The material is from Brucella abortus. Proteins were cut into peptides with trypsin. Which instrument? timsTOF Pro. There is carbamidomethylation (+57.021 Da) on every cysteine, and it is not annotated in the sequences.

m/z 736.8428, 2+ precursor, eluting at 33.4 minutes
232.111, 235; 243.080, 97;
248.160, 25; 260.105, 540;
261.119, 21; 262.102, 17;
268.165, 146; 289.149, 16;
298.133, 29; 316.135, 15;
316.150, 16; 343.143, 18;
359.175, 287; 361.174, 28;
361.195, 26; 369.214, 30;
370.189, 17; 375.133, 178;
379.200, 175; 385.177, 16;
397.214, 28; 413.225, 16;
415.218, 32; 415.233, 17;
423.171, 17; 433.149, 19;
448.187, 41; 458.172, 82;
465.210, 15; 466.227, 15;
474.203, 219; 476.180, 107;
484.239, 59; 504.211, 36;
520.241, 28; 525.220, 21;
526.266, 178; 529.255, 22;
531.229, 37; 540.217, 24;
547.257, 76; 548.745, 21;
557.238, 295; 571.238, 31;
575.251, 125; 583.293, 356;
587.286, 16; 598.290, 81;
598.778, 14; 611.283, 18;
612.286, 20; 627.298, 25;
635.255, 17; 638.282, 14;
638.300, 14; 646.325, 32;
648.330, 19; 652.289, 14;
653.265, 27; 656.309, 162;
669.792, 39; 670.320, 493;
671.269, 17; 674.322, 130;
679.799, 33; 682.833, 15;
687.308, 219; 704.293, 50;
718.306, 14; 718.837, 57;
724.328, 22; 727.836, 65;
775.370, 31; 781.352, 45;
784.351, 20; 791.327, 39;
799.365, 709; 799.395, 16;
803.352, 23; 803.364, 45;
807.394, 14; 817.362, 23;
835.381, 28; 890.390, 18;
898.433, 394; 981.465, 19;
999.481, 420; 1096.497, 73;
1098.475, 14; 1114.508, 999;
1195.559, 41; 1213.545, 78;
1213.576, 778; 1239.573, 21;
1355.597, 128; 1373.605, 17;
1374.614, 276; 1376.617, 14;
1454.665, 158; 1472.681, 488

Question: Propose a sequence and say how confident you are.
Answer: VCVDTVESGFMTK
Probability correct: 0.99

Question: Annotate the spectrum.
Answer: 1114.508 [y(10)], 1213.576 [y(11)], 799.365 [y(7)], 260.105 [b(2)], 670.320 [y(6)], 1472.681 [precursor], 999.481 [y(9)], 898.433 [y(8)], 583.293 [y(5)], 557.238 [b(5)-H2O], 359.175 [b(3)], 232.111 [a(2)], 474.203 [b(4)], 687.308 [y(12)++], 375.133 [internal-CVD], 526.266 [y(4)], 379.200 [y(3)], 656.309 [b(6)-H2O], 674.322 [b(6)], 1355.597 [y(12)-H2O], 575.251 [b(5)], 476.180 [internal-CVDT], 598.290 [y(11)-H2O++], 547.257 [a(5)], 1096.497 [y(10)-H2O], 727.836 [precursor-H2O++], 781.352 [y(7)-H2O], 803.364 [b(7)], 1195.559 [y(11)-H2O], 415.218 [internal-VDTV], 646.325 [a(6)], 775.370 [a(7)], 361.195 [y(3)-H2O], 248.160 [y(2)], 548.745 [y(10)-H2O++], 981.465 [y(9)-H2O], 890.390 [b(8)], 423.171 [internal-SGFM], 1373.605 [y(12)], 316.150 [internal-VDT], 598.778 [y(11)-NH3++]

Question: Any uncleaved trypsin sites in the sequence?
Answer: No, none.

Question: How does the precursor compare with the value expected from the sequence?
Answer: Error in ppm: +1.6 (calculated m/z 736.8416).

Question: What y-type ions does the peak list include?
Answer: y2, y3, y4, y5, y6, y7, y8, y9, y10, y11 and y12.